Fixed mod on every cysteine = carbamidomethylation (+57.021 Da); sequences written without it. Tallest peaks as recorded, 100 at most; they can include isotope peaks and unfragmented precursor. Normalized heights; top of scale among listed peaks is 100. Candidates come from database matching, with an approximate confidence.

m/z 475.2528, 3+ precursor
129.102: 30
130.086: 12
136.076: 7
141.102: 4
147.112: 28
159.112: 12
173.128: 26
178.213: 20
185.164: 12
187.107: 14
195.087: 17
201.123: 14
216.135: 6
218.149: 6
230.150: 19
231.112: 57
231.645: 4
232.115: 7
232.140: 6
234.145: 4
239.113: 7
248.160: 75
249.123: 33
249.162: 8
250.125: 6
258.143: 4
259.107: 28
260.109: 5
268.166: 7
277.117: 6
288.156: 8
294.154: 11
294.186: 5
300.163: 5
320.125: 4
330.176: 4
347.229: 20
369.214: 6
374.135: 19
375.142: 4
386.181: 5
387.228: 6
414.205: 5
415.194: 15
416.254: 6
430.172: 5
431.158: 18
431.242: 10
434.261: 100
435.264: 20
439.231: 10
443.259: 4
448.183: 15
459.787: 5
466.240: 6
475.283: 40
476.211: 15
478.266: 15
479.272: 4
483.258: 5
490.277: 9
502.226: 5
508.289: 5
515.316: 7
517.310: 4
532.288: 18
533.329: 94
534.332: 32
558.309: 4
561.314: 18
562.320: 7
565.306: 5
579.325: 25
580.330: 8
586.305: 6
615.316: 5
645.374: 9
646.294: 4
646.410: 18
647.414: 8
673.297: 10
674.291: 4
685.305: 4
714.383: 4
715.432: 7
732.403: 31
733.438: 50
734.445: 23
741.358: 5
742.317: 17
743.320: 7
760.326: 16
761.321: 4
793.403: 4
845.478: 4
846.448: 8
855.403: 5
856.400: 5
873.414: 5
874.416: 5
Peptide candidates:
1. EFDGK[GG]SLVSVTK	very high, 99%
Precursor error: +0.8 ppm; Explained intensity: 60%; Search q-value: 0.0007; Measured neutral mass: 1422.737 Da; Residues the ladder does not order: E1-F2, D3-K5
Interpreted peaks: y1-18 (129.102), y1-17 (130.086), y1 (147.112), internal-VS-28 (159.112), internal-SL-28 (173.128), internal-VS (187.107), internal-SL (201.123), y2-18 (230.150), y2 (248.160), a2 (249.123), y2 M+1 (249.162), a2 M+1 (250.125), b2-18 (259.107), b2-18 M+1 (260.109), b2 (277.117), internal-SVT (288.156), internal-FDG (320.125), internal-K[GG]S (330.176), y3 (347.229), b3-18 (374.135), b3-18 M+1 (375.142), internal-DGK[GG] (415.194), y4-18 (416.254), b4-18 (431.158), y4 (434.261), y4 M+1 (435.264), internal-K[GG]SL (443.259), internal-DGK[GG]S (502.226), y9-17^2+ (508.289), y5-18 (515.316), y5 (533.329), y5 M+1 (534.332), y10-18^2+ (565.306), y6 (646.410), y6 M+1 (647.414), b5-18 (673.297), y7-18 (715.432), y7 (733.438), y7 M+1 (734.445), b6-18 (760.326), b7-18 (873.414), b7-18 M+1 (874.416)

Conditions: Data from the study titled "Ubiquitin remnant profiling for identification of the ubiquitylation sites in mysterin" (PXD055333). The origin of the sample is Homo sapiens. Experimental condition: strain: HEK293T; material: cells; genotype: mysterin RZ finger mutant (H4509A) overexpression; extract: K-ε-GG ubiquitin remnant peptide enrichment. The proteins underwent trypsin digestion. Instrument = Orbitrap Fusion Lumos; fragmentation = HCD.